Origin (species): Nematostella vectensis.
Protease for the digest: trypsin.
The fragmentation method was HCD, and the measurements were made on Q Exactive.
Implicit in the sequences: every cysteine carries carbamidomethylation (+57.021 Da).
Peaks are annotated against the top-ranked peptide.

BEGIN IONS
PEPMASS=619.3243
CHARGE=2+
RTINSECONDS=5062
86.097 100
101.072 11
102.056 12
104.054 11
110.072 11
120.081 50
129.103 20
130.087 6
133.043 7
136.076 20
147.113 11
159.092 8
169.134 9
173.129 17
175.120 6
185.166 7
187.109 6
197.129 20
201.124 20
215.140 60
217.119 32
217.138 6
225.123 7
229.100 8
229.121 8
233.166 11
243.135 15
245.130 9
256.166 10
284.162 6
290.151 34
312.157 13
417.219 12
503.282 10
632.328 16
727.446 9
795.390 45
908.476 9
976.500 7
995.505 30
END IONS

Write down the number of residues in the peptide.
10 residues in total.

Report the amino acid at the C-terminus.
Residue: lysine (K).

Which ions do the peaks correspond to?
147.113 [y1], 503.282 [y4], 632.328 [y5], 795.390 [y6], 908.476 [y7], 995.505 [y8], 243.135 [b2], 129.103 [y1-H2O], 130.087 [y1-NH3], 225.123 [b2-H2O], 312.157 [b3-H2O], 102.056 [a1], 215.140 [a2], 173.129 [int. LS-CO], 201.124 [int. LS], 86.097 [Imm-L/I], 136.076 [Imm-Y]

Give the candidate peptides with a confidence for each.
ELSLYENELK, probability 0.99

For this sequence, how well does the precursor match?
From the calculated m/z, 619.3192, an error of +8.3 ppm follows.

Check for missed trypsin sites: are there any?
Missed sites: 0.

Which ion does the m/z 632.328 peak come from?
m/z 632.328: y5, the last 5 residues (ENELK), charge 1+.

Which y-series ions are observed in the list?
y1, y4, y5, y6, y7 and y8.